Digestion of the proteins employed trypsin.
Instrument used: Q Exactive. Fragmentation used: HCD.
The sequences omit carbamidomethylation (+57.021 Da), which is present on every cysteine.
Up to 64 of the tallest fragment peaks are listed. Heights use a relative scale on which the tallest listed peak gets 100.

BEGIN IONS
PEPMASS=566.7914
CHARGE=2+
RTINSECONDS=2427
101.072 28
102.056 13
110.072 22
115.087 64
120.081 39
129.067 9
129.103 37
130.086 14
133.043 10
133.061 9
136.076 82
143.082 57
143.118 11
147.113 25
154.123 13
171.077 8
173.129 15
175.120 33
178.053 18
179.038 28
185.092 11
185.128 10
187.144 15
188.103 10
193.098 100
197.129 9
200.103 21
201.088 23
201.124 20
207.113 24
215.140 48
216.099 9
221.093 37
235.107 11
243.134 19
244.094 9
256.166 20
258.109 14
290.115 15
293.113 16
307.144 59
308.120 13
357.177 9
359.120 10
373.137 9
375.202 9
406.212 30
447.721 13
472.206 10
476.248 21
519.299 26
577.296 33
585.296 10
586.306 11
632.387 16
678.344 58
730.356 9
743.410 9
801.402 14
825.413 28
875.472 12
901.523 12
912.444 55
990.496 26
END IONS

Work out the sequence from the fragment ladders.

The precursor appears at m/z 566.7914 with charge 2+; its neutral mass is 1131.568 Da.

Take water plus a proton (19.018) as the start and read the y series from the C-terminus:
y1 147.113: +128.095 = K
y2 307.144: +160.031 = C(+57.02)
y3 406.212: +99.068 = V
y4 519.299: +113.087 = L/I
y5 632.387: +113.088 = L/I
y7 875.472: +243.085 = a mass that would fit D + Q, or E + N, or G + W
y8 990.496: +115.024 = D
Spacing between the final y ion and MH+: 142.08 = a gap consistent with A + A

For the b series, read from the N-terminus and start from a proton (1.007):
b2 143.082: +142.075 = a gap consistent with A + A
b3 258.109: +115.027 = D
b4 373.137: +115.028 = D

From b 373.137, y 632.387 and the neutral mass: 128.06 = Q

So far the sequence reads [142.075 Da]DDQLLVCK, with masses in place of the unread parts. L is written for L/I.

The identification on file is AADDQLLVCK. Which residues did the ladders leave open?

AA weighs 142.074, for the gap of 142.075.
Calculated mass 1131.559 Da; observed 1131.568 Da.

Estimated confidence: 99%
Labelled peaks:
Q immonium 101.072
a2 115.087
y1-H2O 129.103
y1-NH3 130.086
C(cam) immonium 133.043
b2 143.082
y1 147.113
b3 258.109
y2-NH3 290.115
y2 307.144
int(DQL) 357.177
int(DDQ) 359.120
b4 373.137
y3 406.212
int(DDQL) 472.206
y4 519.299
y5 632.387
y6-NH3 743.410
y7 875.472
y8 990.496